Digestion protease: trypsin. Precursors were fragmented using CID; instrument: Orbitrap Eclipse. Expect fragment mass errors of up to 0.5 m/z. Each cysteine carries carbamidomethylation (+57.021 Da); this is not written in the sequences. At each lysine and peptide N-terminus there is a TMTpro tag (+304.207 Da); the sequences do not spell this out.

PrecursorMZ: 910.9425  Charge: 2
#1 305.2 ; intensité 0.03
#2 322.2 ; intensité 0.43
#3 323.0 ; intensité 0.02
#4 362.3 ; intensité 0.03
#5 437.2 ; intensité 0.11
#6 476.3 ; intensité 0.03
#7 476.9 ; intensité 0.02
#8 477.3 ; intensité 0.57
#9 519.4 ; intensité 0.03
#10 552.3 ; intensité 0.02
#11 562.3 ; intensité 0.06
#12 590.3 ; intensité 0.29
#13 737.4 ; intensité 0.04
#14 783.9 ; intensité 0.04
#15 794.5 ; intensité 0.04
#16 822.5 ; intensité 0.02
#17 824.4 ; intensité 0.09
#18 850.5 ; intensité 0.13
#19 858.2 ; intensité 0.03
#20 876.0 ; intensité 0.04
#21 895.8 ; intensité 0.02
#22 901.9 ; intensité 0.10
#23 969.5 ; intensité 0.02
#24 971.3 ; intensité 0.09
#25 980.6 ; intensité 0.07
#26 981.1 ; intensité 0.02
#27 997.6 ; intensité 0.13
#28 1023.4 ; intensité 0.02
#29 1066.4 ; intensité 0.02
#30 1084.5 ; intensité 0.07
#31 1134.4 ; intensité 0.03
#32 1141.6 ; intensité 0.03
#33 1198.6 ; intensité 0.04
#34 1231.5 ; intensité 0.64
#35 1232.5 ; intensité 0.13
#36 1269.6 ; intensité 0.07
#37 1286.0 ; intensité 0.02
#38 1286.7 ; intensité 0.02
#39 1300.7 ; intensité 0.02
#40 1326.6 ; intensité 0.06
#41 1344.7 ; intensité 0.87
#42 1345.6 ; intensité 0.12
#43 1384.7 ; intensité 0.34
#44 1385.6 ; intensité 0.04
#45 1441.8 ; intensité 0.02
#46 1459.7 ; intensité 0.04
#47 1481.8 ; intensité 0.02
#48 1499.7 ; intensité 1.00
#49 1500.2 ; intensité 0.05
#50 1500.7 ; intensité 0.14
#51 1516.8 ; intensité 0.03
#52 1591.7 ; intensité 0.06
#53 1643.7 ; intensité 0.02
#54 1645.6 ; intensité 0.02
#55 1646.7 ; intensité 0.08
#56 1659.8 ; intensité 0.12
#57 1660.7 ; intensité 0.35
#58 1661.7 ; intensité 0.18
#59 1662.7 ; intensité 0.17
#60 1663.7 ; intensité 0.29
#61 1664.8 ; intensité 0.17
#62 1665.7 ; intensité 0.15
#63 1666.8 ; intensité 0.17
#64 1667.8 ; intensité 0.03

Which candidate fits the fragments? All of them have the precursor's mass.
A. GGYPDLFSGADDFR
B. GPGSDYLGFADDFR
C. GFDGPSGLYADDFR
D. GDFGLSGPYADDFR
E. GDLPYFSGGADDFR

Option E: GDLPYFSGGADDFR. Number of matched b and y ions: 12 for A, 10 for B, 10 for C, 13 for D and 22 for E.

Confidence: confident
What each peak is:
305.2: y2-NH3
322.2: y2
362.3: b1
437.2: y3
477.3: b2
552.3: y4
562.3: a3
590.3: b3
737.4: y7
822.5: a5
824.4: y8
850.5: b5
901.9: prec-H2O++
969.5: a6
971.3: y9
997.6: b6
1084.5: b7
1134.4: y10
1141.6: b8
1198.6: b9
1231.5: y11
1232.5: y11 13C
1269.6: b10
1326.6: y12-H2O
1344.7: y12
1345.6: y12 13C
1384.7: b11
1385.6: b11 13C
1441.8: y13-H2O
1459.7: y13
1481.8: b12-H2O
1499.7: b12
1646.7: b13